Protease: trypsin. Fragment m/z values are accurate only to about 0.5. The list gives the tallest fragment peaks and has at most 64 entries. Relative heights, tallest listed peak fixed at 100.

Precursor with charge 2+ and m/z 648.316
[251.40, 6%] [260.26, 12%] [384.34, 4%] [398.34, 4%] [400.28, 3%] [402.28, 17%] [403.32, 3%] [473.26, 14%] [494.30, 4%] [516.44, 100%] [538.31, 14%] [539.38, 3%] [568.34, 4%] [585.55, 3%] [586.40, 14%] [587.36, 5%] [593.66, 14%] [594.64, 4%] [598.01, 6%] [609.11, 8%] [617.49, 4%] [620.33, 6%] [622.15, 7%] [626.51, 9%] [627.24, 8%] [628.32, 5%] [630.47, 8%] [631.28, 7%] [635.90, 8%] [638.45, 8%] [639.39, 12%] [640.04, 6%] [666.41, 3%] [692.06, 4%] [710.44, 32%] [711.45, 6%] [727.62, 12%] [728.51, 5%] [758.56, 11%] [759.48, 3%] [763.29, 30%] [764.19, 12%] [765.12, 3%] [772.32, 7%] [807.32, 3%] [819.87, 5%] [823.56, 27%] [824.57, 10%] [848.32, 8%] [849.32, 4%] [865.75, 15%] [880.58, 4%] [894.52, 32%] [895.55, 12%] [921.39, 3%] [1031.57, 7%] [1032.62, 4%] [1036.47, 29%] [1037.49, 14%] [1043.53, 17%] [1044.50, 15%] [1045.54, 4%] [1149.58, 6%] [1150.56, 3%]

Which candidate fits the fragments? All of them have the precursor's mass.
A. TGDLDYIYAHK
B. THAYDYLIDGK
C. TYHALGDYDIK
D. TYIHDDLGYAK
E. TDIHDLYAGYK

Option C. Counting the matched b and y ions gives 3 for A, 4 for B, 15 for C, 7 for D and 2 for E.

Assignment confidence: confident, 99%
Identified fragments: 516.44 y9++, 894.52 y8, 710.44 y6, 1036.47 b9, 823.56 y7, 402.28 b3, 473.26 b4, 1037.49 b9 isotope, 538.31 y4, 586.40 b5, 639.39 parent-H2O++, 260.26 y2, 895.55 y8 isotope, 758.56 b7, 824.57 y7 isotope, 1031.57 y9, 598.01 y10++, 1149.58 b10, 711.45 y6 isotope, 587.36 b5 isotope, 568.34 b5-H2O, 384.34 b3-H2O, 1032.62 y9 isotope, 759.48 b7 isotope, 403.32 b3 isotope, 1150.56 b10 isotope, 921.39 b8, 539.38 y4 isotope